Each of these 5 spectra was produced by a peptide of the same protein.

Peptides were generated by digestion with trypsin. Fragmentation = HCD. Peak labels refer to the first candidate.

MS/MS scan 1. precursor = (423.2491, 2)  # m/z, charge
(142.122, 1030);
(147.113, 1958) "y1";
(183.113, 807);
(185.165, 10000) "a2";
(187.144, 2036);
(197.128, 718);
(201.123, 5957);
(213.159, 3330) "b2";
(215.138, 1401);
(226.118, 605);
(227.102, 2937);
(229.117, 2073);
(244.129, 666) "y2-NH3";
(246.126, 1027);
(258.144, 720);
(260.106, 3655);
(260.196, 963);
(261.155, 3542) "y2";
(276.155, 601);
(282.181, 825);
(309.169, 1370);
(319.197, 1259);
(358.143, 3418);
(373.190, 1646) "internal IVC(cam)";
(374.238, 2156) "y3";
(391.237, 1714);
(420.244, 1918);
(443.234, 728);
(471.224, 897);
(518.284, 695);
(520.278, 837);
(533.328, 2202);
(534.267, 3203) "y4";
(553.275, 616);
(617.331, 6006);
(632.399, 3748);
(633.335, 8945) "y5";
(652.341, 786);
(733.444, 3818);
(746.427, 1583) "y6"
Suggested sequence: VIVC(cam)INK [0.99]
Probable co-eluting peptide: ITVLTTAK/2 at m/z 423.77, with b2 215.138, y3 319.197, y4 420.244, y5 533.328, y6 632.399, y7 733.444

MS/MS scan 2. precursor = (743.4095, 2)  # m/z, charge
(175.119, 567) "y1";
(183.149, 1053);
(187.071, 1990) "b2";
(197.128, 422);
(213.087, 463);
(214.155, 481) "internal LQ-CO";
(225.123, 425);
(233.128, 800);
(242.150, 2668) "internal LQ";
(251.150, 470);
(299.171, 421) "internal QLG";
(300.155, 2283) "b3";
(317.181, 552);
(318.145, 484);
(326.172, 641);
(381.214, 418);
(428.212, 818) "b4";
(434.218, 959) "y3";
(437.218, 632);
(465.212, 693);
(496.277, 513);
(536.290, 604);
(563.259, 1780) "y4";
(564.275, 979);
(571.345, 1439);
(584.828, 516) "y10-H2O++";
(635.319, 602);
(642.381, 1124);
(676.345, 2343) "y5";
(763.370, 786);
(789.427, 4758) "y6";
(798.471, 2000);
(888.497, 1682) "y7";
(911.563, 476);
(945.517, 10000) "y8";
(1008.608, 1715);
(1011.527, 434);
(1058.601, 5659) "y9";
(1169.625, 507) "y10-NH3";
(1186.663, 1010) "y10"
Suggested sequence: GELQLGVLIEQMR [0.99]

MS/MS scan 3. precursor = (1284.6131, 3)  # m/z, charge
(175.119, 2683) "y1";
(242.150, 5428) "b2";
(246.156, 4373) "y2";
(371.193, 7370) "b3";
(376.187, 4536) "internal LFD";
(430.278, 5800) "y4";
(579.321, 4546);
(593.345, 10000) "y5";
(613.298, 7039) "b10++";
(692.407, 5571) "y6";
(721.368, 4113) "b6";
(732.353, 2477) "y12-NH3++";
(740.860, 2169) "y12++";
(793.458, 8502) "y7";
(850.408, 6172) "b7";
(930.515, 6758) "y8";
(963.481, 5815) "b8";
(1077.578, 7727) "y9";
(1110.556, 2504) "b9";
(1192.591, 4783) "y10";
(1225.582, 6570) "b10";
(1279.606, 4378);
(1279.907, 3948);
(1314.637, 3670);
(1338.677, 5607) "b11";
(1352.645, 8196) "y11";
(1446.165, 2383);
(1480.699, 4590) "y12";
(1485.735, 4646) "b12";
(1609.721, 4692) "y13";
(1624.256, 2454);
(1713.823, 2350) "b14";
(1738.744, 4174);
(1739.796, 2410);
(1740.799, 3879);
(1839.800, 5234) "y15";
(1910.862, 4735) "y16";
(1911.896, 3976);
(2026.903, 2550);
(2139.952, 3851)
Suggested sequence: IQEVHNELFDLFIDLDATEEQC(cam)DFHTVYAIAR [0.99]

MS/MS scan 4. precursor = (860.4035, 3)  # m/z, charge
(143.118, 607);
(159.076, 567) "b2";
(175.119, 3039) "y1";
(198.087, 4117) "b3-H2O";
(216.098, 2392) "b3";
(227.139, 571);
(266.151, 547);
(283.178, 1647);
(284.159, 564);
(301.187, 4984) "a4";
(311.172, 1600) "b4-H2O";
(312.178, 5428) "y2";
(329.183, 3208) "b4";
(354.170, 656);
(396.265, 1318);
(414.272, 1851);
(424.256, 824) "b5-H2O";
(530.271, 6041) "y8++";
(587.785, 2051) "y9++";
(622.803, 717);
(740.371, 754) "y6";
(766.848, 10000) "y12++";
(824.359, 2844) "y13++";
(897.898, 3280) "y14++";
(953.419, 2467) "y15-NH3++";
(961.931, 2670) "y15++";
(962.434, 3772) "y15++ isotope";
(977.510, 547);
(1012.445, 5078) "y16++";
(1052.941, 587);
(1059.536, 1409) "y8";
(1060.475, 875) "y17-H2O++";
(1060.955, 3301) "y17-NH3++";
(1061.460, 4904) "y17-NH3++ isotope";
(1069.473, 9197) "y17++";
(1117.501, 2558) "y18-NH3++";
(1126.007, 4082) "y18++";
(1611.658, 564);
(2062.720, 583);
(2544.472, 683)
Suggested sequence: GTGLLNTQFDGWDDYRGEIEHR [0.99]

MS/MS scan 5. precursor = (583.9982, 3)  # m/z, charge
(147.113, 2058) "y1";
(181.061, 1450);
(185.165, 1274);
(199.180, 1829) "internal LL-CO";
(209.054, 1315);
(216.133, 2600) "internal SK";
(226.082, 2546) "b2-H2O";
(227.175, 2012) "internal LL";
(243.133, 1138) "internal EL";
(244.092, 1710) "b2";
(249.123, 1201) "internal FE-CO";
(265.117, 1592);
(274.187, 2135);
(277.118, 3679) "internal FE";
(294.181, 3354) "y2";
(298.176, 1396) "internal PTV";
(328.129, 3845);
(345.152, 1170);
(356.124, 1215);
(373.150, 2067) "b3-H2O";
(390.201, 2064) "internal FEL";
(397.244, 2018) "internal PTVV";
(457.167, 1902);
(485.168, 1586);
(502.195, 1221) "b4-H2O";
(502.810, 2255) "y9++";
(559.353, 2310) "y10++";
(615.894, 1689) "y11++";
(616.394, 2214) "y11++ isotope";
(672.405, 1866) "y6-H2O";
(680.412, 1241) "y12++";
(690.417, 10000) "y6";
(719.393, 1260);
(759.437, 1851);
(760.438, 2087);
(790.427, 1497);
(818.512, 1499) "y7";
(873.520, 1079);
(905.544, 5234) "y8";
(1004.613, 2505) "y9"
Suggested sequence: ENFELLVSKPTVVFK [0.99]

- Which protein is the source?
  Large ribosomal subunit assembly factor BipA (bipA, A0A150WCS3, Bdellovibrio bacteriovorus).

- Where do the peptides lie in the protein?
  VIVCINK (126-132), IQEVHNELFDLFIDLDATEEQCDFHTVYAIAR (140-171), GELQLGVLIEQMR (364-376), ENFELLVSKPTVVFK (378-392), GTGLLNTQFDGWDDYRGEIEHR (463-484).

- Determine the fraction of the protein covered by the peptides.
  Covered residues: 89/604 (15%).